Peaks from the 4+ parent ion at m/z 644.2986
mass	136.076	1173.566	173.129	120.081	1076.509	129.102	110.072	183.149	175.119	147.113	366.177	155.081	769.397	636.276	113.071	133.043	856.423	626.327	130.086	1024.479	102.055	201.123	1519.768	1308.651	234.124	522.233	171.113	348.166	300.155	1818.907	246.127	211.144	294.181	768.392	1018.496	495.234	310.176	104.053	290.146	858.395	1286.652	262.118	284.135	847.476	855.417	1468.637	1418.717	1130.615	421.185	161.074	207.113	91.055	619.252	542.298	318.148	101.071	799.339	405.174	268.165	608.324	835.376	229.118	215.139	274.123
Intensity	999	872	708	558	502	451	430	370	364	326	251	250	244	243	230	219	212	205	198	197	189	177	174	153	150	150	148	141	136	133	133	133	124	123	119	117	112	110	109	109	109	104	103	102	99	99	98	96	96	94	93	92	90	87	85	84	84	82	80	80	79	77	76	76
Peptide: EVHFLPGDELIHEC(cam)VYNTMDR
Probability: 0.99
Modified residues: carbamidomethylation on C14 | Precursor error: -1.0 ppm | Explained intensity: 39% | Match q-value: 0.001 | From protein: DOMON domain-containing protein (NEMVEDRAFT_v1g79900, A7RFN8) | Residues: 438-458 | Taxon: Nematostella vectensis | Stretches of unproven order: E1-V2, F4-L5, P6-E9, L10-V15
What each peak is: 102.055 a1, 104.053 immonium M, 110.072 immonium H, 120.081 immonium F, 133.043 immonium C(cam), 136.076 immonium Y, 175.119 y1, 201.123 a2, 229.118 b2, 268.165 LPG internal, 290.146 y2, 348.166 b3-H2O, 366.177 b3, 421.185 y3, 495.234 b4-H2O, 522.233 y4, 608.324 b5-H2O, 619.252 y5-NH3, 626.327 b5, 636.276 y5, 799.339 y6, 1024.479 b9

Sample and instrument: Taxon: Nematostella vectensis. Eggs dejellied with cysteine; lysis in 8 M urea/ammonium bicarbonate, DTT/iodoacetamide, trypsin digestion, C18 StageTip desalting; nanoUHPLC 180-min gradient on 50 cm PepMap C18, Q Exactive Plus, data-dependent top-15 HCD. The protease here was trypsin. Note that fragments of known charge are reported as if singly charged.